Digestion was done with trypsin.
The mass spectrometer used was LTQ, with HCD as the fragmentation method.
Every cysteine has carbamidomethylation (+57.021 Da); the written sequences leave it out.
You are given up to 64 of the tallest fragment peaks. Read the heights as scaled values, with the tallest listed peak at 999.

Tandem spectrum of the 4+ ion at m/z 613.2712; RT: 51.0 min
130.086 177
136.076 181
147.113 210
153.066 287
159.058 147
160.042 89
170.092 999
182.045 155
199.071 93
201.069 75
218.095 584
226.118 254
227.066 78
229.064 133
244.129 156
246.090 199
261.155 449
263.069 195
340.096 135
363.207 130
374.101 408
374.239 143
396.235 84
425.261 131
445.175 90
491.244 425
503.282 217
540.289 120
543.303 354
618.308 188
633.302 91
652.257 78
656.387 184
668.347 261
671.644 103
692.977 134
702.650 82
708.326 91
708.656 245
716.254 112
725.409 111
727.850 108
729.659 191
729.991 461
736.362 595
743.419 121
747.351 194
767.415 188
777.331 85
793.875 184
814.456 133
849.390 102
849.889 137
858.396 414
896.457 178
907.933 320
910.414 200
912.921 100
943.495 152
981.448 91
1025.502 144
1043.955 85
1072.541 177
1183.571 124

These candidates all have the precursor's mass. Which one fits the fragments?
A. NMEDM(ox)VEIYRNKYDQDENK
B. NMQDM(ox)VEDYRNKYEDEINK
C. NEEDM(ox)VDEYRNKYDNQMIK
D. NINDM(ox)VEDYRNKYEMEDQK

Option B, NMQDM(ox)VEDYRNKYEDEINK. b and y ions with a match: 3 for A, 15 for B, 1 for C and 1 for D.

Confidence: almost certain, 99%
Assignments:
- 130.086: y1-17
- 136.076: imm Y
- 147.113: y1
- 218.095: a2
- 229.064: b2-17
- 244.129: y2-17
- 246.090: b2
- 261.155: y2
- 263.069: internal-DM(ox)
- 374.239: y3
- 491.244: y11^3+
- 503.282: y4
- 618.308: y5
- 692.977: y16^3+
- 727.850: y11-17^2+
- 736.362: y11^2+
- 747.351: y6
- 793.875: y12^2+
- 849.390: y13-18^2+
- 849.889: y13-17^2+
- 858.396: y13^2+
- 907.933: y14^2+
- 910.414: y7
- 981.448: y15^2+